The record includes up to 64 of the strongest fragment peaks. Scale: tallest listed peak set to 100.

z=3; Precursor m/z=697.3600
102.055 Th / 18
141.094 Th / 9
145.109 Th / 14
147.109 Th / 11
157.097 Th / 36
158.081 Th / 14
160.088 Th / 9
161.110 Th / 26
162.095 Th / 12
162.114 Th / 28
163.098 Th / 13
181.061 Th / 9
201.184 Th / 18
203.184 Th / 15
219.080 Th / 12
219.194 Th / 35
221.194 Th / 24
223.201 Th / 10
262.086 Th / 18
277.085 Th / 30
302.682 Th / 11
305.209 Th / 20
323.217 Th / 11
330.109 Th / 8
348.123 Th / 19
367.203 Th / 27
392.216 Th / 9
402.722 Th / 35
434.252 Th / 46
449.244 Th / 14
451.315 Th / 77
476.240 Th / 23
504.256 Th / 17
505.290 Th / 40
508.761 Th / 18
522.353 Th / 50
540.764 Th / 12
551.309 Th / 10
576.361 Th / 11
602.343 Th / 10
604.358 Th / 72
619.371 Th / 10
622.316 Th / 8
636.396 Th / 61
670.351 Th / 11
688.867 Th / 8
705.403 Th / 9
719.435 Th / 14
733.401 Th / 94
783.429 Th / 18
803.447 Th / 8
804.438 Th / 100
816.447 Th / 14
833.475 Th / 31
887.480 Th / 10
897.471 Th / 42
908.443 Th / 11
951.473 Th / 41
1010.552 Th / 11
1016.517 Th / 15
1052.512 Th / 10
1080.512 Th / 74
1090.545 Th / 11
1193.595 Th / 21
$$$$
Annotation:
451.32,y1
522.35,y2
636.40,y3
783.43,y4
392.22,y4^2
897.47,y5
449.24,y5^2
1010.55,y6
434.25,b1
505.29,b2
604.36,b3
733.40,b4
804.44,b5
951.47,b6
1080.51,b7
1193.60,b8
619.37,y3-NH3
719.44,y4-CH4SO
833.48,y5-CH4SO
1016.52,b7-CH4SO
576.36,a3
705.40,a4
1052.51,a7
219.08,internal AM(ox)
262.09,internal NM(ox)
277.09,internal M(ox)E
330.11,internal EAM(ox)-H2O
348.12,internal EAM(ox)
102.06,imm(E)
305.21,tag ion
Call: (itraq8)-EAVEAM(ox)ELNM(ox)NAK(itraq8) 99%
Mods: an iTRAQ 8-plex tag on the N-terminus, oxidation on M6, oxidation on M10 and an iTRAQ 8-plex tag on K13; Explained intensity: 65%; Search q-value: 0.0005; Precursor neutral mass: 2089.058 Da

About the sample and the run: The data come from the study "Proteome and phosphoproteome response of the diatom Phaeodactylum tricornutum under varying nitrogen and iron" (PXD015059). The biological material was derived from Phaeodactylum tricornutum. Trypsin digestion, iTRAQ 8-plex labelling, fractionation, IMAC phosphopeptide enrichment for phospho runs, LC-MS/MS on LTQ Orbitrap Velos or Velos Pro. Sample conditions: material: cells. Proteins were digested with trypsin. Spectrometer: LTQ Orbitrap Velos.